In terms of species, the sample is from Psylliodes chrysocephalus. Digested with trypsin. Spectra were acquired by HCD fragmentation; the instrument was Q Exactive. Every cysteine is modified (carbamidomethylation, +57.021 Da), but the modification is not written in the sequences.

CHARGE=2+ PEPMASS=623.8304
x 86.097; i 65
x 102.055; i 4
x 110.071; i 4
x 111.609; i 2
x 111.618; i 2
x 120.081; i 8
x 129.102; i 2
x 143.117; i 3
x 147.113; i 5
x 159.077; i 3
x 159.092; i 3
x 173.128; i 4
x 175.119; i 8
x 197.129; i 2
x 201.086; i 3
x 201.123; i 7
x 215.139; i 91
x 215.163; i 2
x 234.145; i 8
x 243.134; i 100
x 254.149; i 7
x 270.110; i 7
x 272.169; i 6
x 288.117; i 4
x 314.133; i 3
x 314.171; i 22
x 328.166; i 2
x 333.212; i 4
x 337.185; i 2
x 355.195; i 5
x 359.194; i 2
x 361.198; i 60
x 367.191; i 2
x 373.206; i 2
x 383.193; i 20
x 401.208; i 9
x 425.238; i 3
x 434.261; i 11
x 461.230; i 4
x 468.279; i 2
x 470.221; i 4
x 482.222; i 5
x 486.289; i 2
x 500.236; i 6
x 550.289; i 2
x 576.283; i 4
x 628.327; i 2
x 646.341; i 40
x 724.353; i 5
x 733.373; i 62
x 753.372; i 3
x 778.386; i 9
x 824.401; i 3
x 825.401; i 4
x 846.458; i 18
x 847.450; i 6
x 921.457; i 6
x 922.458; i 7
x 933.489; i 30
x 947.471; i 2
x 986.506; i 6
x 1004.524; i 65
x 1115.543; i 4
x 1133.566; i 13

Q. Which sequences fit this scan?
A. IEASISPDTVSK, 0.99

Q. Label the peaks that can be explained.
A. 86.10 L/I immonium | 102.06 E immonium | 129.10 y(1)-H2O | 147.11 y(1) | 159.08 AS internal | 173.13 SI-CO internal | 201.09 EA internal | 201.12 SI internal | 215.14 a(2) | 234.15 y(2) | 243.13 b(2) | 270.11 EAS-H2O internal | 288.12 EAS internal | 314.13 PDT internal | 314.17 b(3) | 333.21 y(3) | 359.19 ASIS internal | 367.19 y(7)^2 | 383.19 b(4)-H2O | 434.26 y(4) | 500.24 PDTVS internal | 628.33 y(6)-H2O | 646.34 y(6) | 733.37 y(7) | 846.46 y(8) | 933.49 y(9) | 986.51 y(10)-H2O | 1004.52 y(10) | 1133.57 y(11)

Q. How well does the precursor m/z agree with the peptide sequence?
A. With a calculated m/z of 623.8299, the error comes to +0.8 ppm.

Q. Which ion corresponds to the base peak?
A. The peak at m/z 243.134 is b(2): the first 2 residues (IE), charge 1+.

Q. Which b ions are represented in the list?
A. b2 and b3.

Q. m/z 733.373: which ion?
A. m/z 733.373 is labelled y(7), which refers to the last 7 residues (SPDTVSK), charge 1+.